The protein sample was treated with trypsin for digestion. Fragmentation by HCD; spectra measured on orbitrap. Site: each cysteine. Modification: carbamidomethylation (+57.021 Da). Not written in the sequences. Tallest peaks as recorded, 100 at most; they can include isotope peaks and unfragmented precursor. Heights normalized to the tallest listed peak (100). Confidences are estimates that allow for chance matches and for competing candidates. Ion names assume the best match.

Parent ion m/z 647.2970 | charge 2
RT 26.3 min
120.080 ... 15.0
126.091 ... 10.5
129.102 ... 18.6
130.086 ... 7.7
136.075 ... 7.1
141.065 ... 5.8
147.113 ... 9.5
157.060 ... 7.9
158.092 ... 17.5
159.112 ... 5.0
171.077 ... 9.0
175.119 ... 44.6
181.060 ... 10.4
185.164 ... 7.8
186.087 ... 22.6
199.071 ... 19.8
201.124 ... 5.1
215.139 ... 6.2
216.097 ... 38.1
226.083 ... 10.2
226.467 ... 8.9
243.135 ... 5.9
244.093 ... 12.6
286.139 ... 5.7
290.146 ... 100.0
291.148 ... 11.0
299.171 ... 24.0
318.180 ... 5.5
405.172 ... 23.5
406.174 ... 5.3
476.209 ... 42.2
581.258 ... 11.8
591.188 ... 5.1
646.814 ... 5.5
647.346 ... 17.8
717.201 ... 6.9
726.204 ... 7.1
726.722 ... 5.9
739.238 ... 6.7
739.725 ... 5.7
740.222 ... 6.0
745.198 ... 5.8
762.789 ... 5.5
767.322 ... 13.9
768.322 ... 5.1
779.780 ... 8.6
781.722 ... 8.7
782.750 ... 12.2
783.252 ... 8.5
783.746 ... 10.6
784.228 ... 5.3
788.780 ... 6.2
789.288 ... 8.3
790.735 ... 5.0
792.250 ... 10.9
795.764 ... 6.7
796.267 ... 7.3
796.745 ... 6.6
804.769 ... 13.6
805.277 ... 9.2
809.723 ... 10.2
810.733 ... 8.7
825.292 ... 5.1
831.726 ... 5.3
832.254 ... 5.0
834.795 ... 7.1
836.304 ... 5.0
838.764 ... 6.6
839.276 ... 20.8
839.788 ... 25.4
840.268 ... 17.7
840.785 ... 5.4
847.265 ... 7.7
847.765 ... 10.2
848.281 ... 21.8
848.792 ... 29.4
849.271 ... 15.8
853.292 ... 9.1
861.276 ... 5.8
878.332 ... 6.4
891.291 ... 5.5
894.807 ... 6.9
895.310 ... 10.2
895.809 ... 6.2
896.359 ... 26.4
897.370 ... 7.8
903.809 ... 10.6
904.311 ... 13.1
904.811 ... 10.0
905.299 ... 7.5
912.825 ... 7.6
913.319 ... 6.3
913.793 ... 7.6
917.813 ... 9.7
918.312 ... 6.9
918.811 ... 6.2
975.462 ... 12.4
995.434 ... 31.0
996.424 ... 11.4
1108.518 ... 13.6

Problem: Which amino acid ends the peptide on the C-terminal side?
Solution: Lysine (K)

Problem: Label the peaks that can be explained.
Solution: 147.11 (y1); 581.26 (y5); 767.32 (y7); 896.36 (y8); 995.43 (y9); 1108.52 (y10); 186.09 (b2); 299.17 (b3); 129.10 (y1-H2O); 130.09 (y1-NH3); 158.09 (a2); 120.08 (immonium F); 768.32 (y7 13C); 897.37 (y8 13C)

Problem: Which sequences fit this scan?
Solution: NALVEADGDFDK
Estimated confidence: 0.90

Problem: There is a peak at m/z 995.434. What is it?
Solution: m/z 995.434 = y9; the last 9 residues (VEADGDFDK), charge 1+.

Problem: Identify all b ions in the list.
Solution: b2 and b3.

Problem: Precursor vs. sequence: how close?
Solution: Since the calculated m/z is 647.3015, the error works out to -7.0 ppm.